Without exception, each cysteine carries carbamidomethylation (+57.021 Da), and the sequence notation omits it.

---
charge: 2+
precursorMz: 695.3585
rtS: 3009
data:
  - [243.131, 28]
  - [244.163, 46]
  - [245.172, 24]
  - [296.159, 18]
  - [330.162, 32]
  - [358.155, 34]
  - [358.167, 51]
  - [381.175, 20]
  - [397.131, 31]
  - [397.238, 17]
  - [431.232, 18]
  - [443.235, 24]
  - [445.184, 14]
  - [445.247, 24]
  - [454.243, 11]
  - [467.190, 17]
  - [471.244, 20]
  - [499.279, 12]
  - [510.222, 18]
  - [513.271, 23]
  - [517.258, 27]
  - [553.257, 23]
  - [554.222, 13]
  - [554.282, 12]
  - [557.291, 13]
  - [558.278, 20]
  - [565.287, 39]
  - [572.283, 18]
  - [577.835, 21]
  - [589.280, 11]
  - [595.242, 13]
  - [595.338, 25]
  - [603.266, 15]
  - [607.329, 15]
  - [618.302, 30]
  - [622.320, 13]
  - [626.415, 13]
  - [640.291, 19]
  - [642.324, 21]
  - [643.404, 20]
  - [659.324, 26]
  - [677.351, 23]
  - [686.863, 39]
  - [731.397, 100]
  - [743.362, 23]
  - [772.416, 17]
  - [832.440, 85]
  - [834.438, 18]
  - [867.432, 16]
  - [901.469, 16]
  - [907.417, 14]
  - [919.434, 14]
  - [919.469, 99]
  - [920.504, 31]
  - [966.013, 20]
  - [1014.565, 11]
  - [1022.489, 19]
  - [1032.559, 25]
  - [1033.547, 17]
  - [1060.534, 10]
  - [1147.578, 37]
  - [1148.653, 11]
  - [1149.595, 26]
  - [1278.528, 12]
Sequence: LEDLSTITSADPK - confident
Elemental formula: C59H100N14O24 | Calculated monoisotopic mass: 1388.7035 Da | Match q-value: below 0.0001 | Source protein: Subtilase family protein (SAMN05444388_101751, A0A1M5H8U8) | Location: 201-213 | Species: Flavobacterium johnsoniae | Order not fixed by the main ion series: L1-E2, S9-D11, P12-K13
What each peak is: y2 at 244.16, y5 at 517.26, y6 at 618.30, y7 at 731.40, y8 at 832.44, y9 at 919.47, y10 at 1032.56, y11 at 1147.58, b2 at 243.13, b3 at 358.16, b4 at 471.24, b5 at 558.28, b6 at 659.32, b7 at 772.42, y9-H2O at 901.47, y10-H2O at 1014.57, y11-H2O 2+ at 565.29, a3 at 330.16

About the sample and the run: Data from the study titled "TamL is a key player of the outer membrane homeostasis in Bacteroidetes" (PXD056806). Species: Flavobacterium johnsoniae. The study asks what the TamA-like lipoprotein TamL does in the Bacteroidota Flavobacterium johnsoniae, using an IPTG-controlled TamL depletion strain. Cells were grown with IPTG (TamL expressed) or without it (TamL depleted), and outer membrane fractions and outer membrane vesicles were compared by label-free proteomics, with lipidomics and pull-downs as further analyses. Experimental condition: medium: CYE medium. Cleaved with trypsin. Acquisition was done on timsTOF Pro.